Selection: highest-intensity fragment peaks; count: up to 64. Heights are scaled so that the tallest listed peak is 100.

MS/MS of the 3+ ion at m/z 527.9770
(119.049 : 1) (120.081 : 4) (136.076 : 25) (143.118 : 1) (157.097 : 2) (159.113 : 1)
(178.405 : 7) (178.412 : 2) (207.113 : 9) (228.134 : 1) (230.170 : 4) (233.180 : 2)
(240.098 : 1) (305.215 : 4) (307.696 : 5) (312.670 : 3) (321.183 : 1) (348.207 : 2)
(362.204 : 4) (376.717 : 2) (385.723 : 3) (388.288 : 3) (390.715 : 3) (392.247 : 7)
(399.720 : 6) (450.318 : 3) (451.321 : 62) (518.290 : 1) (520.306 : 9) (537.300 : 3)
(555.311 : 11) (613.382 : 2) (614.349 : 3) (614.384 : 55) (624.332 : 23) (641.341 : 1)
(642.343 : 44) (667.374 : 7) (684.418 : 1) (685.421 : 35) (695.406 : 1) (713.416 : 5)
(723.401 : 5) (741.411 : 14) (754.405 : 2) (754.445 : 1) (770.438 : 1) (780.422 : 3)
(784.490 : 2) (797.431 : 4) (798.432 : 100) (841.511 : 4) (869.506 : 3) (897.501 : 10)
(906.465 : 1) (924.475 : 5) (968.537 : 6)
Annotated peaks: y1 +K[TMTpro] at 451.321, y2 +Y at 614.384, y2++ at 307.696, y3 +A at 685.421, y4 +V at 784.490, y5 +G at 841.511, b1 +[TMTpro]-S at 392.247, b2 +Y at 555.311, b3 +S at 642.343, b4 +V at 741.411, b5 +G at 798.432, b6 +V at 897.501, b7 +A at 968.537, b2-H2O at 537.300, b3-H2O at 624.332, b4-H2O at 723.401, b5-H2O at 780.422, a3 at 614.349, a4 at 713.416, a5 at 770.438, a6 at 869.506, internal-VG at 157.097, internal-GVA at 228.134, Y immonium at 136.076, cleaved tag at 305.215
Peptide call: [TMTpro]-SYSVGVAYK[TMTpro]
Chance of being right: 0.99
PTMs: a TMTpro tag on the N-terminus and a TMTpro tag on K9
Elemental formula: C61[13C]14H118N12[15N]4O20
Monoisotopic mass: 1580.9059 Da
Share of listed intensity explained: 81%
Cleavages seen: 8 of 8
From protein: FSD1-like protein (FSD1L, Q9BXM9)
Taxon: Homo sapiens
Precursor neutral mass: 1580.909 Da
Order not fixed by the main ion series: none

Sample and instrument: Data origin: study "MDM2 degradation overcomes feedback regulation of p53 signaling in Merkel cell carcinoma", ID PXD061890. The sample material stems from Homo sapiens. Digestion of the proteins employed trypsin. Instrument and fragmentation method: Orbitrap Fusion Lumos, HCD.